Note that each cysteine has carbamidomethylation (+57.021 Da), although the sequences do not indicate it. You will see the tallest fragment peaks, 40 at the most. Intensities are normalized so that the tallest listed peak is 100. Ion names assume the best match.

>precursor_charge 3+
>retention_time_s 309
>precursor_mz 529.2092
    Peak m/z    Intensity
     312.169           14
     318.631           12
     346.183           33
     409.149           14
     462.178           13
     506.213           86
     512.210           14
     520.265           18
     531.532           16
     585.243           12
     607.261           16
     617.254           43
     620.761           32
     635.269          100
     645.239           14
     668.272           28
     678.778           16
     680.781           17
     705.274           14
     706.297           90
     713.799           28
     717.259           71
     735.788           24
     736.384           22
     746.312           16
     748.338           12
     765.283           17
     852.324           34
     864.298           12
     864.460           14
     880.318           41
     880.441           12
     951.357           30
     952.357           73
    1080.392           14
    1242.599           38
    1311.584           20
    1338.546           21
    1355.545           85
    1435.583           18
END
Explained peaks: 346.183 [y3]; 506.213 [y4]; 635.269 [y5]; 706.297 [y6]; 585.243 [y9 2+]; 620.761 [y10 2+]; 1355.545 [y11]; 735.788 [y12 2+]; 717.259 [b6]; 880.318 [b7]; 951.357 [b8]; 1080.392 [b9]; 617.254 [y5-H2O]; 852.324 [y7-NH3]
Leading candidate: DDDAHYYAECGNR (prob. 99%)
Theoretical neutral mass: 1584.5899 Da
Explained intensity: 58%
Bonds covered: 9 of 12
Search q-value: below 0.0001
Observed mass: 1584.606 Da

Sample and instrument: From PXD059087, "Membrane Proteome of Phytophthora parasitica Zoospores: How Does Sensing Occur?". organism=Phytophthora nicotianae. Cleaved with trypsin. These spectra were measured on timsTOF Pro.